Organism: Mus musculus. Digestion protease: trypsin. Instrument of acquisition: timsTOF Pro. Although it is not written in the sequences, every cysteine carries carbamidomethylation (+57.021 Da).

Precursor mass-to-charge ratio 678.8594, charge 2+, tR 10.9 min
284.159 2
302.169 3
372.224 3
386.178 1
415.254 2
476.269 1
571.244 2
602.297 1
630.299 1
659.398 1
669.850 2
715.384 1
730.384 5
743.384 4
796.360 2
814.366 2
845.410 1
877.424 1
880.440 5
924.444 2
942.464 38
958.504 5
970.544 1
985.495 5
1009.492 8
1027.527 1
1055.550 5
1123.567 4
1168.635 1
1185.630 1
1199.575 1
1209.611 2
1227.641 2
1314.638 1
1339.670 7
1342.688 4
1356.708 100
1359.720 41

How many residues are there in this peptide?
12 amino acid residues.

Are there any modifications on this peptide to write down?
Nope.

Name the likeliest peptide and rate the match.
TSLIPDSRDPQK (prob. 99%)

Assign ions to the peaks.
b3-H2O	284.159
b3	302.169
y3	372.224
b4	415.254
internal PDSRD	571.244
precursor-H2O++	669.850
y6	730.384
y7	845.410
y8	942.464
b9	985.495
y9	1055.550
y10	1168.635
precursor	1356.708